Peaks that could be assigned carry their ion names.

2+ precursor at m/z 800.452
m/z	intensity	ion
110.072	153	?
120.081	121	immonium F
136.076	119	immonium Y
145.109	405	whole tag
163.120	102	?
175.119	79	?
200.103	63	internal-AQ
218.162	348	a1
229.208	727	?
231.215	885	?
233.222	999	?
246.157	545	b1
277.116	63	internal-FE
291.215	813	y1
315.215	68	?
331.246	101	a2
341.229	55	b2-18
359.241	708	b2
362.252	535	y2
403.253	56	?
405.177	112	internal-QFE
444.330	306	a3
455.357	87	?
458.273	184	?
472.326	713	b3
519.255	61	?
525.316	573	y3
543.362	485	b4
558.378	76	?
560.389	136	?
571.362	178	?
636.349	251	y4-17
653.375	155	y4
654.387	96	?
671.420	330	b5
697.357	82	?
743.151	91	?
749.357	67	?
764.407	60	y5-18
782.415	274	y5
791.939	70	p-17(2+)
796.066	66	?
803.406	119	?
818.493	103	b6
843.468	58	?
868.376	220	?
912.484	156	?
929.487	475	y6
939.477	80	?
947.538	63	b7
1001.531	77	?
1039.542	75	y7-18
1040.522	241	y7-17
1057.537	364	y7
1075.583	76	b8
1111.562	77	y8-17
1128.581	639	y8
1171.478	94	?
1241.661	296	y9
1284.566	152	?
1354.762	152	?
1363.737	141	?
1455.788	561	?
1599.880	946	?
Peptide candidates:
* (+144.10)-TLLAQFEQYAK(+144.10) | secure
Elemental formula: C69[13C]6H118N16[15N]2O20 | Theoretical neutral mass: 1598.8912 Da | Intensity explained: 58% | Backbone bonds with an ion: 10 of 10 | Measured neutral mass: 1598.889 Da | Order not shown by the fragments: none

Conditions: Sampled organism(s): Neisseria gonorrhoeae. Recorded for this sample: material: cells; medium: GC agar; time: 20 h growth; extract: whole-cell lysate, tryptic peptides; itraq channels: reference strain ATCC 49226 (114) and three cephalosporin-resistant clinical isolates (115, 116, 117). Peptides were generated by digestion with trypsin. Analysis was carried out on Q Exactive.